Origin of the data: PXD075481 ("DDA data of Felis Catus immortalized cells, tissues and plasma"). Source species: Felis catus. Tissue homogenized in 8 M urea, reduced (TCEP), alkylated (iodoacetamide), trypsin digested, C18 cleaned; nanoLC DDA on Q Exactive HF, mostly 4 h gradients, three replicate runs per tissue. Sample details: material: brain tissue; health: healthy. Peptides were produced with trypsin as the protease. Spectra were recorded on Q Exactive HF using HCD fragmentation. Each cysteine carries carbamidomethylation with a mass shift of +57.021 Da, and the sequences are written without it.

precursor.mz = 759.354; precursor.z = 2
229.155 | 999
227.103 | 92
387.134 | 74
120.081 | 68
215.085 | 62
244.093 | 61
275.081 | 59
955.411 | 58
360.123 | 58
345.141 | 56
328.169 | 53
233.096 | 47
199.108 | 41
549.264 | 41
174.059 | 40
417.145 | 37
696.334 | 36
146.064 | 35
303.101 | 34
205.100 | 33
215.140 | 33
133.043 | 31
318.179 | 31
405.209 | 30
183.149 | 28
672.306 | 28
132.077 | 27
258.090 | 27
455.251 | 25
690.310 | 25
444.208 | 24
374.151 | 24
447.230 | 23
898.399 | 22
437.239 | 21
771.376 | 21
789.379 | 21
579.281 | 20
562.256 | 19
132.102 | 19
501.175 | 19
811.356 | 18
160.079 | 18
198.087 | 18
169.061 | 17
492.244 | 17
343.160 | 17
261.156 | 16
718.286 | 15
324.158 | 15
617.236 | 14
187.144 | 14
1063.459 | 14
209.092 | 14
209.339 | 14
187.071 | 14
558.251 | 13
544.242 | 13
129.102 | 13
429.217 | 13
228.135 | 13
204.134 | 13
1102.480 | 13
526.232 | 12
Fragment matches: y1 +L = 132.10; y2 +P = 229.16; y4 +PE = 455.25; b2 +MT = 233.10; b4 +IT = 447.23; b5 +D = 562.26; b6 +Q = 690.31; b7 +V = 789.38; b9 +NC = 1063.46; y4-H2O = 437.24; b2-H2O = 215.09; b3-H2O = 328.17; b4-H2O = 429.22; b5-H2O = 544.24; b6-H2O = 672.31; b7-H2O = 771.38; a2 = 205.10; internal TI-CO = 187.14; internal PE-CO = 199.11; internal PE-H2O = 209.09; internal TI = 215.14; internal PE = 227.10; internal QV = 228.14; internal DQ = 244.09; internal CP = 258.09; internal NC = 275.08; internal PEP = 324.16; internal DQV = 343.16; internal TDQ = 345.14; internal VNC = 374.15; internal CPE = 387.13; internal TDQV = 444.21; internal NCPE = 501.18; imm C(cam) = 133.04
Peptide call: MTITDQVNCPEPL
Confidence: very strong, 99%
Alternative assignments: none close
Calculated mass: 1516.6902 Da
Intensity explained: 72%
Bonds covered: 8 of 12
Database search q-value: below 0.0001
Protein match: Apolipoprotein D (CREG1, A0ABI7X9G9)
Location: 270-282
Measured neutral mass: 1516.693 Da
Residues whose order the peaks leave open: M1-T2, I3-T4, N8-C9, P10-E11